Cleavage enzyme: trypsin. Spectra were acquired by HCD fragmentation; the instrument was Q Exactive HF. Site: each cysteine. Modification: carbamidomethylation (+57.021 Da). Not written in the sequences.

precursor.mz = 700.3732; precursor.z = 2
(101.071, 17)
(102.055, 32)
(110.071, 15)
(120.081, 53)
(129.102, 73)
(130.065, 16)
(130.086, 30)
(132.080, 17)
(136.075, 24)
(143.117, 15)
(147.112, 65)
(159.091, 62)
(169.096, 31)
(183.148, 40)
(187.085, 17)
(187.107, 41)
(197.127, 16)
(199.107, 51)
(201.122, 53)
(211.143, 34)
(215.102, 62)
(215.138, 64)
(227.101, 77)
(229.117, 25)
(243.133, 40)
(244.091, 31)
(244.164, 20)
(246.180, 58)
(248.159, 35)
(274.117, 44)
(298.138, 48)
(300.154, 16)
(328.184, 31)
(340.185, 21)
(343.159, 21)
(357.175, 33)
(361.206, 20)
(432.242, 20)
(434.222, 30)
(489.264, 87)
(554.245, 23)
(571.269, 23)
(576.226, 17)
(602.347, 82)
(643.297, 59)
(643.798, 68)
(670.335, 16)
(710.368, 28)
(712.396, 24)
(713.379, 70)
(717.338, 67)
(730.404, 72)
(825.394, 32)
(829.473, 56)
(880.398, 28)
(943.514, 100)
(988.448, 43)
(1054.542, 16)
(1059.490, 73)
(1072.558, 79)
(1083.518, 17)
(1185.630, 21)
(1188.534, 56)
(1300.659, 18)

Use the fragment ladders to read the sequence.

Precursor at m/z 700.3732 and 2+, hence neutral mass 1398.732 Da.

y series, read from the C-terminus, starting from water plus a proton (19.018):
y1 147.112: +128.094 = K
y2 246.180: +99.068 = V
y3 361.206: +115.026 = D
y4 432.242: +71.036 = A
y5 489.264: +57.022 = G
y6 602.347: +113.083 = L/I
y7 730.404: +128.057 = Q
y8 829.473: +99.069 = V
y9 943.514: +114.041 = N
y10 1072.558: +129.044 = E
y11 1185.630: +113.072 = L/I
y12 1300.659: +115.029 = D
Subtracting the last y ion from MH+: 99.08 = V

b ions: N-terminus first, starting mass one proton (1.007):
b2 215.102: +214.095 = a gap, perhaps D + V
b3 328.184: +113.082 = L/I
b5 571.269: +243.085 = a gap, perhaps D + Q, or E + N, or G + W
b6 670.335: +99.066 = V

Record: peptide VDIENVQLGADVK, matched; mass 1398.735 Da, calculated. These steps cannot tell L from I.

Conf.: 0.99
Fragment ions: 147.112 -> y1, 246.180 -> y2, 361.206 -> y3, 432.242 -> y4, 489.264 -> y5, 602.347 -> y6, 730.404 -> y7, 829.473 -> y8, 943.514 -> y9, 1072.558 -> y10, 1185.630 -> y11, 1300.659 -> y12, 215.102 -> b2, 328.184 -> b3, 571.269 -> b5, 670.335 -> b6, 129.102 -> y1-H2O, 130.086 -> y1-NH3, 712.396 -> y7-H2O, 713.379 -> y7-NH3, 1054.542 -> y10-H2O, 554.245 -> b5-NH3, 187.107 -> a2, 244.091 -> GAD internal, 343.159 -> ENV internal, 357.175 -> IEN internal, 101.071 -> immonium Q, 102.055 -> immonium E